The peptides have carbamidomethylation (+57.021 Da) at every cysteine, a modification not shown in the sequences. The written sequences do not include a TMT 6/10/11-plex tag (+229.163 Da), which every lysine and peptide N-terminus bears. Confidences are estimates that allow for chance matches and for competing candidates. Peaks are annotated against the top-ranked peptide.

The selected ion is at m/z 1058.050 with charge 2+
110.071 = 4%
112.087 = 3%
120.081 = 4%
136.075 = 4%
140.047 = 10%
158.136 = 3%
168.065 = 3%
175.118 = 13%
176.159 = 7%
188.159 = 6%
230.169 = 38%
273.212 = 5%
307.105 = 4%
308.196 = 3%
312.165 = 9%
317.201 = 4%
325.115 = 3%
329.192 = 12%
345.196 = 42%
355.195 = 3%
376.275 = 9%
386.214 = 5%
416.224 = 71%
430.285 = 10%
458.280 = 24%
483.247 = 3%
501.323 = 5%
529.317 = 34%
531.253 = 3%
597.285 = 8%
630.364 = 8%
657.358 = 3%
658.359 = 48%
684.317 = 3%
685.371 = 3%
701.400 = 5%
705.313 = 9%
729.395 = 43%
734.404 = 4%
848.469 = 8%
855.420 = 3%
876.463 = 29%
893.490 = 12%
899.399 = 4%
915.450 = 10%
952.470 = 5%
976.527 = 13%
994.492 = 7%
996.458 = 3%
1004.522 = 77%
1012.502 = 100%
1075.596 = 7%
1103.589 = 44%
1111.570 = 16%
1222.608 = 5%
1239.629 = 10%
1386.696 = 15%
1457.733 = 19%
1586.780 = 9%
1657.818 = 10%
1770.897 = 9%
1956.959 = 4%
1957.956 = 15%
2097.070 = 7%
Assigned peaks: 112.087 is Imm-R-NH3, 120.081 is Imm-F, 175.118 is y1, 230.169 is intact tag, 308.196 is internal PPI, 312.165 is y3-NH3, 317.201 is a1, 329.192 is y3, 345.196 is b1, 416.224 is y4, 430.285 is a2, 458.280 is b2, 501.323 is a3, 529.317 is b3, 531.253 is y5, 597.285 is internal PPISSD, 630.364 is a4, 658.359 is b4, 701.400 is a5, 705.313 is y7, 729.395 is b5, 848.469 is a6, 876.463 is b6, 915.450 is y9, 976.527 is a7, 994.492 is y10-H2O, 1004.522 is b7, 1012.502 is y10, 1075.596 is a8, 1103.589 is b8, 1111.570 is y11, 1222.608 is y12-NH3, 1239.629 is y12, 1386.696 is y13, 1457.733 is y14, 1586.780 is y15, 1657.818 is y16, 1770.897 is y17
Peptide call: DLAEAFQVPPISSDSPGR - high
Modified residues: only the fixed ones
Calculated mass: 2114.0847 Da
Intensity explained: 85%
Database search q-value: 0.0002
Source protein: 1-phosphatidylinositol-5-phosphate 4-kinase (NEMVEDRAFT_v1g237340, A7SKP4)
Residues: 104-121

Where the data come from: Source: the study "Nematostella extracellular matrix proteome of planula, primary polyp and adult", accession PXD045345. Sample origin: Nematostella vectensis. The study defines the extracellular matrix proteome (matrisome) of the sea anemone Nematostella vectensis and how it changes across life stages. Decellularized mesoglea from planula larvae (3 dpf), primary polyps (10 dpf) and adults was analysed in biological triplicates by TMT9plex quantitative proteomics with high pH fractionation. The sample: material: decellularized mesoglea (extracellular matrix). Digestion: trypsin. Measurements were performed with Q Exactive as the instrument.